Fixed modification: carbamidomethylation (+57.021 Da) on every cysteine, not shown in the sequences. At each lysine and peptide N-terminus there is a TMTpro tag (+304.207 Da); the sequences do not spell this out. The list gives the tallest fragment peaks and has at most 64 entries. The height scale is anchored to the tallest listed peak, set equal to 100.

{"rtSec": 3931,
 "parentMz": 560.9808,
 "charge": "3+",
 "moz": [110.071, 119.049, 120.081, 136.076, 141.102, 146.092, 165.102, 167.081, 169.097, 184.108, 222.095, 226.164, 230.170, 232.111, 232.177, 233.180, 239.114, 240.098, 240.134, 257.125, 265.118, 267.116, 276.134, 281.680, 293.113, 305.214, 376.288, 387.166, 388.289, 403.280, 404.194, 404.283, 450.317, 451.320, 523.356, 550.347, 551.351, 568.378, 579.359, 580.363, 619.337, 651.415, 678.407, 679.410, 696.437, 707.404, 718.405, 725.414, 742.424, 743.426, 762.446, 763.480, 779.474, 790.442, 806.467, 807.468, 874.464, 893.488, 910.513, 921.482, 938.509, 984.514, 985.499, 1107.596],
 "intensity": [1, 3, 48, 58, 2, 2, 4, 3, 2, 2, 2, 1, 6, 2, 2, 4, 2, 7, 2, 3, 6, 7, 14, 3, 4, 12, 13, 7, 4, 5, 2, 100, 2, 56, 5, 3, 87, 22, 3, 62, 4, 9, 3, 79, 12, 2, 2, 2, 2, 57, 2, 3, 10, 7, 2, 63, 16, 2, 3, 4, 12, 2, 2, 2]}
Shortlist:
* VFQQMYEK | firm, 99%
Modifications: only the fixed ones
Formula: C65[13C]14H123N13[15N]4O20S
Cleavages seen: 7 of 7
Labelled peaks: 120.08: F immonium, 136.08: Y immonium, 226.16: y1++, 257.13: internal QQ, 265.12: internal YE-CO, 276.13: internal FQ, 281.68: y2-H2O++, 293.11: internal YE, 305.21: cleaved tag, 376.29: a1, 404.19: internal FQQ, 404.28: b1, 451.32: y1, 523.36: a2, 551.35: b2, 580.36: y2, 651.42: a3, 679.41: b3, 725.41: y3-H2O, 743.43: y3, 779.47: a4, 790.44: b4-NH3, 807.47: b4, 874.46: y4, 910.51: a5, 921.48: b5-NH3, 938.51: b5, 984.51: y5-H2O, 985.50: y5-NH3

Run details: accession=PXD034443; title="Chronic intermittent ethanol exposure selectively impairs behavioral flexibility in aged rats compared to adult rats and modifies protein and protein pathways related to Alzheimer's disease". The sample was taken from Rattus norvegicus. Experimental condition: material: hippocampus; time: aged (70 weeks old at start); tmt mix: ethanol gavage and water gavage rats; fraction: 13. Enzyme: trypsin. The data come from Q Exactive HF.